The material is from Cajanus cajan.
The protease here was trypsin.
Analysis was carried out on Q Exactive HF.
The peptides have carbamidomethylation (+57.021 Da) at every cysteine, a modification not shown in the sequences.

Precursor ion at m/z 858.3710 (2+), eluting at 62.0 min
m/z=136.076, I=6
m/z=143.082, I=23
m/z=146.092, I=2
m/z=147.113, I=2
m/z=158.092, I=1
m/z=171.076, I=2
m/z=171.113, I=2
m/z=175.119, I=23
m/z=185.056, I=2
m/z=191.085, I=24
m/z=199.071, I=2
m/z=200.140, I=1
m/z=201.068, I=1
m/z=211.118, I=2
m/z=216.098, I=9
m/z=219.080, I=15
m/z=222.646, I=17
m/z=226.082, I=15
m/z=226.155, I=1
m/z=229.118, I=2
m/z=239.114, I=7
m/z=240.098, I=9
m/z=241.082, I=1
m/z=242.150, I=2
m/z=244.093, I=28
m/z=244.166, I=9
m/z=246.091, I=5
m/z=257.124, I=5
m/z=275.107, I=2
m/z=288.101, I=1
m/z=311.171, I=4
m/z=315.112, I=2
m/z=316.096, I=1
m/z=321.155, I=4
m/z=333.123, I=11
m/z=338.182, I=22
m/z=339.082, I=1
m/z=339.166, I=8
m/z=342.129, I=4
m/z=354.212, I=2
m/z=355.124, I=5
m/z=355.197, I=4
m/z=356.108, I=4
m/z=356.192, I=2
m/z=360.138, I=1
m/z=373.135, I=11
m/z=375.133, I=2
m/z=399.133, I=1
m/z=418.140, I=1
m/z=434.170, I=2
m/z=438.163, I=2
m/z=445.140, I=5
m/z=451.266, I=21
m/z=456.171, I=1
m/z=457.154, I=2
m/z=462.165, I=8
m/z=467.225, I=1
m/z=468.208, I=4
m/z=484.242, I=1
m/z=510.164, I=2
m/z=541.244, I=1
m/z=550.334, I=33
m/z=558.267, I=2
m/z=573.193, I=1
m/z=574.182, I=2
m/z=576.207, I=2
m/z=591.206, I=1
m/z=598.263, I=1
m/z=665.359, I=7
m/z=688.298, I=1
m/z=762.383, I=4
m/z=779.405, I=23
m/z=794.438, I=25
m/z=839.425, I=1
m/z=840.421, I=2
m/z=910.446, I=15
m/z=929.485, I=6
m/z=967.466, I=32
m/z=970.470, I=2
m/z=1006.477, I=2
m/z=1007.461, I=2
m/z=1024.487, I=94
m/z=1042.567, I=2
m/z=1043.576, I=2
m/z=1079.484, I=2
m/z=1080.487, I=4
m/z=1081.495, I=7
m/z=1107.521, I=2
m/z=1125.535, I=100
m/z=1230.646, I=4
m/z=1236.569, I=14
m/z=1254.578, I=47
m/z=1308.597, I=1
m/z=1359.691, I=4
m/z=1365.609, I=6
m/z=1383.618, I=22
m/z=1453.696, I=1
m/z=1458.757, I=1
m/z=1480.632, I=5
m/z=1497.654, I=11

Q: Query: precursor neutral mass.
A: Subtract 1.00728 from the m/z and multiply the result by 2: 1714.727 Da.

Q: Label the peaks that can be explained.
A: 1125.535 [y10], 1024.487 [y9], 1254.578 [y11], 550.334 [y4], 967.466 [y8], 244.093 [internal NE], 191.085 [a2], 779.405 [y6], 175.119 [y1], 1383.618 [y12], 338.182 [y2], 451.266 [y3], 219.080 [b2], 910.446 [y7], 226.082 [internal NE-H2O], 1236.569 [y11-H2O], 333.123 [b3], 1497.654 [y13], 373.135 [internal NEE], 216.098 [internal TGG], 462.165 [b4], 665.359 [y5], 136.076 [immonium Y], 1365.609 [y12-H2O], 246.091 [internal MN], 355.124 [internal NEE-H2O], 1480.632 [y13-NH3], 445.140 [b4-NH3], 762.383 [y6-NH3], 321.155 [y2-NH3], 342.129 [internal EET-H2O], 1107.521 [y10-H2O], 574.182 [b5-NH3], 1006.477 [y9-H2O], 434.170 [a4], 1007.461 [y9-NH3], 315.112 [b3-H2O], 375.133 [internal MNE], 316.096 [b3-NH3], 418.140 [internal GMND], 158.092 [y1-NH3], 573.193 [b5-H2O], 591.206 [b5], 201.068 [b2-H2O], 360.138 [internal EET]

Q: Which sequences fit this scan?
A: SMNEETGGMNDVLYR, probability 99%

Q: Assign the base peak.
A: It is y10 at m/z 1125.535: the last 10 residues (TGGMNDVLYR), charge 1+.